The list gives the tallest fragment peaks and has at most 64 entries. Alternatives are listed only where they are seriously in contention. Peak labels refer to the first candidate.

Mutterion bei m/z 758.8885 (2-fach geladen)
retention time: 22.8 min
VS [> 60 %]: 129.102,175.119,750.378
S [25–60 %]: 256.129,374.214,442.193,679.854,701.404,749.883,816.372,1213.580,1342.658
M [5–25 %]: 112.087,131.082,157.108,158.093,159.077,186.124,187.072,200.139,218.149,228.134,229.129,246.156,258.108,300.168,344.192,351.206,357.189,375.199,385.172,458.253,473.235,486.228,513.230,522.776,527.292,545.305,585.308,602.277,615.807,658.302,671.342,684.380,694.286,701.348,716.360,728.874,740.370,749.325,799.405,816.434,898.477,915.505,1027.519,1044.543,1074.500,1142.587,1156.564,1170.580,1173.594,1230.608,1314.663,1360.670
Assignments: y(1) at 175.119 | p-NH3^2 at 750.378 | y(6) at 701.404 | b(8) at 816.372 | p-H2O^2 at 749.883 | y(11)-NH3 at 1213.580 | b(13) at 1342.658 | y(12)^2 at 679.854 | y(12)-NH3^2 at 671.342 | y(3)-H2O at 357.189 | y(11) at 1230.608 | y(11)^2 at 615.807 | b(5) at 473.235 | y(6)-NH3 at 684.380 | y(7)-NH3 at 799.405 | b(4) at 344.192 | y(9)-NH3 at 1027.519 | b(6) at 602.277 | y(8)-NH3 at 898.477 | y(3) at 375.199 | y(1)-NH3 at 158.093 | int AK at 200.139 | y(10)-NH3 at 1156.564 | y(8) at 915.505 | int GE at 187.072 | y(7) at 816.434 | y(9)^2 at 522.776 | y(8)^2 at 458.253 | imm(R-NH3) at 112.087 | y(9) at 1044.543 | int KG at 186.124 | a(2) at 131.082 | a(13) at 1314.663 | b(2) at 159.077 | y(10) at 1173.594 | b(11) at 1142.587 | y(1)-H2O at 157.108 | b(7) at 701.348 | y(5)-NH3 at 585.308
Best match: SAKGEEVDVARAER
Probability correct: 0.98
Mods: none
Protein match: N(G),N(G)-dimethylarginine dimethylaminohydrolase 1 (DDAH1, O94760)
Residues: 32-45
Species: Homo sapiens

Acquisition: The biological material was derived from Homo sapiens. The sample: clinical group: histologically normal; time: adult; material: frontal cortex; extract: basic reversed-phase peptide fractionation; method: basic reversed-phase fractionation, LTQ Orbitrap Elite; fraction: 02. The peptides result from digestion with trypsin. Dissociation method: HCD.